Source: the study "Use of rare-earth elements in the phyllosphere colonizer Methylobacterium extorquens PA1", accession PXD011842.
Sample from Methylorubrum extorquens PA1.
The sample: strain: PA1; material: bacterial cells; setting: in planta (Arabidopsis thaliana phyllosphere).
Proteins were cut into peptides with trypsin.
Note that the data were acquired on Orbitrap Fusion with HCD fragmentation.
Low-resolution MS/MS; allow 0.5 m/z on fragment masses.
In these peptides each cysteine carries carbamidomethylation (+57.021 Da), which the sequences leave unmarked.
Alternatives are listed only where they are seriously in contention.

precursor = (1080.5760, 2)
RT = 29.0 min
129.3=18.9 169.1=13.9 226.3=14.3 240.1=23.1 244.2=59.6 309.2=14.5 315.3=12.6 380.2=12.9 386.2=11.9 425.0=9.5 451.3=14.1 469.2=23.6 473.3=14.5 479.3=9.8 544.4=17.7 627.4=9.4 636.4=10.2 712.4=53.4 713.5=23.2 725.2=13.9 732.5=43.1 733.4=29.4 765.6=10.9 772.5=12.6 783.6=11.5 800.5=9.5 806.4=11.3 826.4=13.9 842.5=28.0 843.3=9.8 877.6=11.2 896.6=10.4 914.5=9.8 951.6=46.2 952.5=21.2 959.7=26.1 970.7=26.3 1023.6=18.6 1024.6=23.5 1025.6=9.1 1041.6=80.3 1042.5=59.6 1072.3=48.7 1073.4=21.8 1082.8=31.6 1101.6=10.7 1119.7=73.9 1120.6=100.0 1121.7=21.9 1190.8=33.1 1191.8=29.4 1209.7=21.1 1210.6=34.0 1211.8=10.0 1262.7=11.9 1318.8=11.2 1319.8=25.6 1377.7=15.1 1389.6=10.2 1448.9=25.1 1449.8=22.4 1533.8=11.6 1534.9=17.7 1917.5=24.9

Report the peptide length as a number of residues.
The peptide is 24 residues long.

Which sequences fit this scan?
KLEQQGSAGAAPAPAAPAASAAPK
Match probability: 99%

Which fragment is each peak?
y(2)-H2O 226.3, y(2) 244.2, y(3) 315.3, y(4) 386.2, y(5) 473.3, y(6) 544.4, b(5) 627.4, y(8) 712.4, y(8) 13C 713.5, b(16)++ 725.2, y(9)-H2O 765.6, y(9) 783.6, b(8) 842.5, b(8) 13C 843.3, y(11) 951.6, b(10) 970.7, b(11)-H2O 1023.6, b(11)-NH3 1024.6, b(11)-NH3 13C 1025.6, b(11) 1041.6, b(11) 13C 1042.5, y(13)-H2O 1101.6, y(13) 1119.7, b(12)-H2O 1120.6, b(12)-H2O 13C 1121.7, y(14) 1190.8, y(14) 13C 1191.8, b(13) 1209.7, y(16) 1318.8, b(15) 1377.7, b(16) 1448.9, b(16) 13C 1449.8, y(19) 1533.8

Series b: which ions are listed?
b5, b8, b10, b11, b13, b15 and b16.

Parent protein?
Invasion-associated locus B family protein (BK022_24090, A0A1S1P127), residues 244 to 267.

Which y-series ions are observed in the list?
y2, y3, y4, y5, y6, y8, y9, y11, y13, y14, y16 and y19.

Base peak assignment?
The ion at m/z 1120.6 is b(12)-H2O, corresponding to the first 12 residues (KLEQQGSAGAAP), charge 1+ after loss of water.